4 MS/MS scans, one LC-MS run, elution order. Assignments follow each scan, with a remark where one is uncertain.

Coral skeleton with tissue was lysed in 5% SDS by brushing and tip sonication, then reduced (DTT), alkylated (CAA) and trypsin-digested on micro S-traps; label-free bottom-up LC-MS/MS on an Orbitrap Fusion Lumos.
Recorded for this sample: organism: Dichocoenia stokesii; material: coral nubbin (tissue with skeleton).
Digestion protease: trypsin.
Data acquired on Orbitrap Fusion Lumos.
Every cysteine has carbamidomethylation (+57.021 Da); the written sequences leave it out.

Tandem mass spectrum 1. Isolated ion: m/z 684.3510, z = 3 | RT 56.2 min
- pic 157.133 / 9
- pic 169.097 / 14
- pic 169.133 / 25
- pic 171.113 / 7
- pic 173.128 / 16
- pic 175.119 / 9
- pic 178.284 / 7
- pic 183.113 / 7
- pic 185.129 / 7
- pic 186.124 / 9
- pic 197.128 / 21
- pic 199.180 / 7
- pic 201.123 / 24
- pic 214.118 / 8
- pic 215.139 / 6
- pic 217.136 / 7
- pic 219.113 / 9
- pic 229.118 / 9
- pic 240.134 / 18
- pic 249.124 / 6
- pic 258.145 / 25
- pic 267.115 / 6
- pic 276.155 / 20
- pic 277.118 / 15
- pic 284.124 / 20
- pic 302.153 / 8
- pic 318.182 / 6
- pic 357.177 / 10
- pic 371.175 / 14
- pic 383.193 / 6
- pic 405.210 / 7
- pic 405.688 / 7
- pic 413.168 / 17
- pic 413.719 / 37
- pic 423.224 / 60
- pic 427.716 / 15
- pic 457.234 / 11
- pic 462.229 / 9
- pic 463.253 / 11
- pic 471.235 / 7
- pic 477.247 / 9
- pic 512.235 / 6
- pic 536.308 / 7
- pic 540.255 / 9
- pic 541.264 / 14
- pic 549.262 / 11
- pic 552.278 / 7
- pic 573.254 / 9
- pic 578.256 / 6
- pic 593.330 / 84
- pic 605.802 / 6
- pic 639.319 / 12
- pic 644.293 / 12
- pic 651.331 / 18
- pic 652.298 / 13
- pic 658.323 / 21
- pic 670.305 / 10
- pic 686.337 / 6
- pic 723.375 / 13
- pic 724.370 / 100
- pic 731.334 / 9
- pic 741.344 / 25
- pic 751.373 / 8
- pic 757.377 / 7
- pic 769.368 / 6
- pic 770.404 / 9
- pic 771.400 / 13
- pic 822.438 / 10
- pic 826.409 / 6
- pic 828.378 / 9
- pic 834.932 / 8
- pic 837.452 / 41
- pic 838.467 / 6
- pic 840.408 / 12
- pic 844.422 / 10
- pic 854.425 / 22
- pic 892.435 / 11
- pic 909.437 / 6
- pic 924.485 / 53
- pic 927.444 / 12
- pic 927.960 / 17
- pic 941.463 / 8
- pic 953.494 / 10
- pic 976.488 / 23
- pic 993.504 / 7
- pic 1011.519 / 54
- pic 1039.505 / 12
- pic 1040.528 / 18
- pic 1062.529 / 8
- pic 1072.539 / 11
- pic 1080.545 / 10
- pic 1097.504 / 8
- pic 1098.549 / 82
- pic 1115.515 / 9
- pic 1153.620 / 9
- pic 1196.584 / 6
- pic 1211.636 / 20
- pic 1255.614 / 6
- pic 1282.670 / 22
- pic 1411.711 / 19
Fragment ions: none
Best hit: no reliable match

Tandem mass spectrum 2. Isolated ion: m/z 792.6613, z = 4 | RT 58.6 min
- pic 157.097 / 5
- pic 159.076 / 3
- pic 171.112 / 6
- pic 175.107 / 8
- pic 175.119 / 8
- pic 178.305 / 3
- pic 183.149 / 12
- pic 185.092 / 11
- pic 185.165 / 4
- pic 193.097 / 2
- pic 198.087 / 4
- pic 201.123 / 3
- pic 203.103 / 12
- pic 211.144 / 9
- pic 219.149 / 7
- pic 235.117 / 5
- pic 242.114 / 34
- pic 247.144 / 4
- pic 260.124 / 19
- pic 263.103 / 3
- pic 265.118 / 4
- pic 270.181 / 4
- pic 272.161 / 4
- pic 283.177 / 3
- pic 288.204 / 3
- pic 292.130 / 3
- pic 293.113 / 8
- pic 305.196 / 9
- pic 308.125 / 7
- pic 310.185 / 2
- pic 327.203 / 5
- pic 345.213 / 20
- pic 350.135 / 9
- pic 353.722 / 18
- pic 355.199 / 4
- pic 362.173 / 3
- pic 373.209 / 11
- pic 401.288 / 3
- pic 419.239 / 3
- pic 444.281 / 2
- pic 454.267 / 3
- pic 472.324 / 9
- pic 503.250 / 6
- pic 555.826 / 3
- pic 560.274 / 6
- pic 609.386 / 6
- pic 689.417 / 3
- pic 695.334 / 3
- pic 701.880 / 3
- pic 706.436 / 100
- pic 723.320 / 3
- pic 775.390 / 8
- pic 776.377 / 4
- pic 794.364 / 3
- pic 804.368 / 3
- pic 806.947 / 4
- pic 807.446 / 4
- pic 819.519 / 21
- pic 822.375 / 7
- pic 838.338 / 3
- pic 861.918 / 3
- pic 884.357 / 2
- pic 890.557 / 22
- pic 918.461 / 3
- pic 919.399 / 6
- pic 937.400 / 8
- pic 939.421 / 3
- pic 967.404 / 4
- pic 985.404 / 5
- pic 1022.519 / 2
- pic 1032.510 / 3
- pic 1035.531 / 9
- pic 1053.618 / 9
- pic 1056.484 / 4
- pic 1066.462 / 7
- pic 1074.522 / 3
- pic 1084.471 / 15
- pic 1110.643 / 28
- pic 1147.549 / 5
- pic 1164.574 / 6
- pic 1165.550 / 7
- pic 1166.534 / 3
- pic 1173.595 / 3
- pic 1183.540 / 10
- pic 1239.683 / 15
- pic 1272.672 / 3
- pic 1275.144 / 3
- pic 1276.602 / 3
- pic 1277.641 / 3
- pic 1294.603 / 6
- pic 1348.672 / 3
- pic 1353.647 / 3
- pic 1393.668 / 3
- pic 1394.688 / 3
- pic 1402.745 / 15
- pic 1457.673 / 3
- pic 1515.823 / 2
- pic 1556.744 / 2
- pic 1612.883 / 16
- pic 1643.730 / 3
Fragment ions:
- int(GV), 157.097
- int(TG), 159.076
- int(GI), 171.112
- a2, 175.107
- y1, 175.119
- int(PI-CO), 183.149
- b2-H2O, 185.092
- int(TV), 201.123
- b2, 203.103
- int(PI), 211.144
- int(VF-CO), 219.149
- int(PH), 235.117
- b3-H2O, 242.114
- int(VF), 247.144
- b3, 260.124
- int(FD), 263.103
- int(YE-CO), 265.118
- int(GIV), 270.181
- int(TGI), 272.161
- y2, 288.204
- int(GYA), 292.130
- int(YE), 293.113
- y5++, 305.196
- a4, 345.213
- int(FDS), 350.135
- y6++, 353.722
- b4-H2O, 355.199
- int(VFD), 362.173
- b4, 373.209
- y3, 401.288
- int(ALPH), 419.239
- b5-H2O, 454.267
- y4, 472.324
- int(PIYE), 503.250
- y10++, 555.826
- int(PIYEG), 560.274
- y5, 609.386
- y12++, 701.880
- y6, 706.436
- y14++, 806.947
- y14++ iso1, 807.446
- y7, 819.519
- y8, 890.557
- y9, 1053.618
- y10, 1110.643
- y11, 1239.683
- y24++, 1275.144
- y12, 1402.745
- y13, 1515.823
- y14, 1612.883
Best hit: TTGIVFDSGD(-18.01)GVSHTVPIYEGYALPHAILR
Assignment confidence: very low, 35%
Not ruled out: TTGIVFD(-18.01)SGDGVSHTVPIYEGYALPHAILR [very low, 35%]

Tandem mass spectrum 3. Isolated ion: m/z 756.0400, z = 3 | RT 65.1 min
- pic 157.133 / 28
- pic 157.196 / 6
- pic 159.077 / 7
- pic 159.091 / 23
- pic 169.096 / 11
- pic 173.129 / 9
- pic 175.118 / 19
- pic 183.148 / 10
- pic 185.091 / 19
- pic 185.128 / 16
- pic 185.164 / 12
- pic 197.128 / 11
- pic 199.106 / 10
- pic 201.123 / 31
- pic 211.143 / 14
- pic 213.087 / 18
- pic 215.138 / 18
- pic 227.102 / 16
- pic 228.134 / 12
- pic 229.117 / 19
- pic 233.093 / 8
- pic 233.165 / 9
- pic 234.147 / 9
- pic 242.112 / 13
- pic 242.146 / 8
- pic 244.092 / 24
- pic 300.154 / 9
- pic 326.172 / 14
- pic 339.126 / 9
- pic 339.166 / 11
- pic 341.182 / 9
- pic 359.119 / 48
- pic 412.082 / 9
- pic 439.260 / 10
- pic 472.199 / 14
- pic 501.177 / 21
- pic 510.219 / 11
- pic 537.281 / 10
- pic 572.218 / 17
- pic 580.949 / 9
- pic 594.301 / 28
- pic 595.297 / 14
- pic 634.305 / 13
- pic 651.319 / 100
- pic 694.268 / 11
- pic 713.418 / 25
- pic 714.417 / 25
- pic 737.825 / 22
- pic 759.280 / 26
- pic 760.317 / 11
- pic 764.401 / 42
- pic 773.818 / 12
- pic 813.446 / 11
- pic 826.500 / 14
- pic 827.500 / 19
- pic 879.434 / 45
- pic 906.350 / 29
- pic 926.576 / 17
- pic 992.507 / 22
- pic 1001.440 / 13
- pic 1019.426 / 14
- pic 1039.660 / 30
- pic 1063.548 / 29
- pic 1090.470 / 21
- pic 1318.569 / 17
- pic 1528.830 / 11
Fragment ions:
- a2, 157.133
- y1, 175.118
- b2, 185.128
- int(LGG), 228.134
- int(ALD), 300.154
- int(IPD), 326.172
- y4, 537.281
- y5, 594.301
- y6, 651.319
- y7, 764.401
- y8, 879.434
- y9, 992.507
- y10, 1063.548
Best hit: AIPDGSEVGDFLALDLGGTNFR picked at isotope +2
Assignment confidence: fairly high, 90%
Not ruled out: none in contention
Modifications: none

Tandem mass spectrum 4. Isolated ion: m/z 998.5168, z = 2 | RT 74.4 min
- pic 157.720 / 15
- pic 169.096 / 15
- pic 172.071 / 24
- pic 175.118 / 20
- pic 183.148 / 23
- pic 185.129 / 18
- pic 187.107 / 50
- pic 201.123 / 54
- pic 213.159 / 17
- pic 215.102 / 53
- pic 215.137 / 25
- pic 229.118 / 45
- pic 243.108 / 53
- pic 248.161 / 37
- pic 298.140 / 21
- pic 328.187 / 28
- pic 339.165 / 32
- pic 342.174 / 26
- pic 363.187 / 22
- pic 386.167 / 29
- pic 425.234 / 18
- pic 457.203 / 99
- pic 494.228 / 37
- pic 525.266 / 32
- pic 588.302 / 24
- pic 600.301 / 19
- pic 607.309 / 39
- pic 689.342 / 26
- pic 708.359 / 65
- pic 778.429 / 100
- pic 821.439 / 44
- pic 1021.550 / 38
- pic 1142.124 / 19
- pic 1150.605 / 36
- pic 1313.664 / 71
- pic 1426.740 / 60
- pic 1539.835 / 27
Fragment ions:
- int(GN), 172.071
- int(AI), 185.129
- a2, 187.107
- int(TV), 201.123
- int(VL), 213.159
- b2, 215.102
- int(LT), 215.137
- int(GNA), 243.108
- y2, 248.161
- int(VGNA), 342.174
- y3, 363.187
- b4, 386.167
- b5, 457.203
- y4, 494.228
- y5, 607.309
- y6, 708.359
- y7, 821.439
- y9, 1021.550
- y10, 1150.605
- y11, 1313.664
- y12, 1426.740
- y13, 1539.835
Best hit: N(+0.98)VGNAILYETVLTIMDTK
Assignment confidence: fairly high, 90%
Not ruled out: NVGN(+0.98)AILYETVLTIMDTK [very low, 5%]
Modifications: deamidation on N1 | Error: -2.2 ppm